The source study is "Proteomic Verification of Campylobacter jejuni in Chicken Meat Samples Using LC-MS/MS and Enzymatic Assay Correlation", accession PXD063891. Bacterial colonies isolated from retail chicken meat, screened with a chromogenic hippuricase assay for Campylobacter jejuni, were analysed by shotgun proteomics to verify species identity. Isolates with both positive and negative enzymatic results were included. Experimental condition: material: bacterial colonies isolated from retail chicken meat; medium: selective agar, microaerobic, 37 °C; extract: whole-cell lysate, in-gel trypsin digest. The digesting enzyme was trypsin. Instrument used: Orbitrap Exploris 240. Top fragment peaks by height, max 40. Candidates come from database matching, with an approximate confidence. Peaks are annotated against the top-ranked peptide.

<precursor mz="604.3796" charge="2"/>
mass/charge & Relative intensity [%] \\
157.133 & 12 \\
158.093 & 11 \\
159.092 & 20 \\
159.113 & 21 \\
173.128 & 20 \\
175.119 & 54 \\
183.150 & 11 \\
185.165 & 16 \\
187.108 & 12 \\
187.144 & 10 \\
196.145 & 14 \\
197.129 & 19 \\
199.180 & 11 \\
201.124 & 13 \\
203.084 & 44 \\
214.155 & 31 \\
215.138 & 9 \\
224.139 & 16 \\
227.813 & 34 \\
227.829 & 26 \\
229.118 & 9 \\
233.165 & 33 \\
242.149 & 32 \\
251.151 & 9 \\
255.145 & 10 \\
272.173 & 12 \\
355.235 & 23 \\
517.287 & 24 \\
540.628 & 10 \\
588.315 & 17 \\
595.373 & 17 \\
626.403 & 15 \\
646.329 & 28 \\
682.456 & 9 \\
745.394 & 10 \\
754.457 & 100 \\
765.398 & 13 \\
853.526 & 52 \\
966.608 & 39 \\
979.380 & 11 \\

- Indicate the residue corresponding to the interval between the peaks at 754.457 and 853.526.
  A gap of 99.069 fits valine (V), residue mass 99.068.

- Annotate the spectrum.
  y1 (175.119), y2 (272.173), y6 (626.403), y8 (754.457), y9 (853.526), y10 (966.608), b2 (242.149), b3 (355.235), y1-NH3 (158.093), y2-NH3 (255.145), b2-H2O (224.139), a2 (214.155), prec-H2O++ (595.373)

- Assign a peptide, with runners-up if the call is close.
  QLLVGAGAIIPR [0.99]

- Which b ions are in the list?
  b2 and b3.